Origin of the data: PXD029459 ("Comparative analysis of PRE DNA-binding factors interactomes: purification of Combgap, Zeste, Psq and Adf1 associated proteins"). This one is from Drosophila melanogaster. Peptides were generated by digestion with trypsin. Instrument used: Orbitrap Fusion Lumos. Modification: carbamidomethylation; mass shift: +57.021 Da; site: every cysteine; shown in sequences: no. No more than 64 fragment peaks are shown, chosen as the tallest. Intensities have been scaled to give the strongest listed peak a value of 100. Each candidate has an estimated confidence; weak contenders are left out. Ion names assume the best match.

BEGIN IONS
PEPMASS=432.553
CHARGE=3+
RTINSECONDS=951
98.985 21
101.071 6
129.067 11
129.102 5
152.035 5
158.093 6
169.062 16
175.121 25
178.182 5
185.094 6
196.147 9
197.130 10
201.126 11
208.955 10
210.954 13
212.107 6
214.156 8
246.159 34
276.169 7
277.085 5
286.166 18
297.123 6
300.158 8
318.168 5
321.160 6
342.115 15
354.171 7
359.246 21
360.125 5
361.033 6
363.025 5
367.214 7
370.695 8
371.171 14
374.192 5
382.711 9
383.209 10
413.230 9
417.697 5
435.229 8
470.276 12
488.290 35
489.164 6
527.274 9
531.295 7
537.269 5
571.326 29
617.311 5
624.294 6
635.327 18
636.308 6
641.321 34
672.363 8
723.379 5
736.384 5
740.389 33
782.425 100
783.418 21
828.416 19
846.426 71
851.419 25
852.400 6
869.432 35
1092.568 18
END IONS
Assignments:
imm Q	101.071
a2	158.093
b2-NH3	169.062
y1	175.121
y2	276.169
b3-NH3	297.123
y5++	321.160
y6++	370.695
y3	413.230
y4	527.274
y5-NH3	624.294
y5	641.321
y6	740.389
y7-H2O	851.419
y7-NH3	852.400
y7	869.432
y9-H2O	1092.568
Proposed sequence: GQQIEVNNHTR
Confidence: almost certain
PTMs: none
Formula: C52H86N20O19
Calculated monoisotopic mass: 1294.6378 Da
Bond coverage: 7 of 10
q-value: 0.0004
Species: Drosophila melanogaster
Order taken from the database: G1-I4